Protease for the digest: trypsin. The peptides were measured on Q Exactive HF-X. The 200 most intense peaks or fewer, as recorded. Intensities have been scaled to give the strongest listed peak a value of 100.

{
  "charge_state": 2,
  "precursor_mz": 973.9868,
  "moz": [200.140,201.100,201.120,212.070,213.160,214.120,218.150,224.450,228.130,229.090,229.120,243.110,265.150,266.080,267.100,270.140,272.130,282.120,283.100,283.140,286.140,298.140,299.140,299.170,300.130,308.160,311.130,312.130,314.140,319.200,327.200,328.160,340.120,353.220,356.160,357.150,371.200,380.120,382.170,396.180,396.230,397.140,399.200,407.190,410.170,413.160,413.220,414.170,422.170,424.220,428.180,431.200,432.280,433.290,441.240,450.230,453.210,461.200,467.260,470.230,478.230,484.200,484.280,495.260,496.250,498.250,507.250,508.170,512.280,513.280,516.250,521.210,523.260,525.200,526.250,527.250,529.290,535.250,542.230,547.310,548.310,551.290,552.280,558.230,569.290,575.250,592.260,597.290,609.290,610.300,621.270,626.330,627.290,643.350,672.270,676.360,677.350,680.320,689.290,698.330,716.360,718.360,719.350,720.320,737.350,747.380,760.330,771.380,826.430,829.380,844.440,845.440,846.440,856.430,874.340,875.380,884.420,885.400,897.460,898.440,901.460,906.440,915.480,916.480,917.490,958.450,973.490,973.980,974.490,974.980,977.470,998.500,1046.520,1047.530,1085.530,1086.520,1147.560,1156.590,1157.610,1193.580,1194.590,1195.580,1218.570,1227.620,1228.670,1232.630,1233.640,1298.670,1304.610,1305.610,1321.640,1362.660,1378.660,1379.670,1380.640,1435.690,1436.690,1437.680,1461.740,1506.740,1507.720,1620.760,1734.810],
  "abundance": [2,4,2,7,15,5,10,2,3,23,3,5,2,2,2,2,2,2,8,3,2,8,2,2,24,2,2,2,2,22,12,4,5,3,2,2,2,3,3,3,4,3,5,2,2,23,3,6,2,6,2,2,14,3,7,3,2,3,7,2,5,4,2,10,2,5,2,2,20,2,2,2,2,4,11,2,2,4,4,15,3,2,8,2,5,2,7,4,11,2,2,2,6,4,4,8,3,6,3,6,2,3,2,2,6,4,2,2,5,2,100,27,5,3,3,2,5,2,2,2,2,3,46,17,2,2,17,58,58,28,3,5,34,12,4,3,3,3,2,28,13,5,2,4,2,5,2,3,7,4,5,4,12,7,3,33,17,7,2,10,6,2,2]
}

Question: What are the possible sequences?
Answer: LVNNAGGQFMAPAEDITAK
Assignment confidence: very strong
Other candidates: n/a

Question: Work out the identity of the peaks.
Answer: 844.440 y8+; 973.980 precursor++; 974.490 precursor++ 13C; 915.480 y9+; 1046.520 y10+; 1435.690 y14+; 1193.580 y11+; 845.440 y8+ 13C; 300.130 int(NNA); 319.200 y3+; 512.280 b5+; 916.480 y9+ 13C; 1436.690 y14+ 13C; 547.310 y5+; 213.160 b2+; 432.280 y4+; 1194.590 y11+ 13C; 1378.660 y13+; 1047.530 y10+ 13C; 327.200 b3+; 526.250 int(PAEDI); 609.290 b7-NH3+; 495.260 b5-NH3+; 1506.740 y15+; 218.150 y2+; 298.140 int(PAE); 676.360 y6+; 552.280 b6-NH3+; 1379.670 y13+ 13C; 1304.610 y12-NH3+; 441.240 b4+; 424.220 b4-NH3+; 737.350 b8-NH3+; 826.430 y8-H2O+; 399.200 int(VNNA); 1321.640 y12+; 846.440 y8+ 13C2; 884.420 b9-NH3+; 243.110 int(NAG); 214.120 int(VN); 747.380 y7+; 1305.610 y12-NH3+ 13C; 328.160 int(VNN); 597.290 y11++; 1085.530 b11-H2O+; 229.120 int(DI); 548.310 y5+ 13C; 1086.520 b11-NH3+; 718.360 y14++; 513.280 b5+ 13C; 357.150 int(NNAG); 917.490 y9+ 13C2; 1620.760 y16+; 527.250 int(PAEDI) 13C; 529.290 y5-H2O+; 901.460 b9+; 897.460 y9-H2O+; 898.440 y9-NH3+; 1734.810 y17+; 200.140 y2-H2O+; 626.330 b7+; 551.290 b6-H2O+; 299.140 int(PAE) 13C; 201.120 y2-NH3+

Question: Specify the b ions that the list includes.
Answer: b2, b3, b4, b5, b7 and b9.

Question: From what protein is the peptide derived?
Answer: Peroxisomal trans-2-enoyl-CoA reductase (Pecr, Q9WVK3), residues 104 to 122.

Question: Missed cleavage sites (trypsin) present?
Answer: There are none.

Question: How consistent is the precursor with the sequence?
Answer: Error in ppm: +1.2 (calculated m/z 973.9857).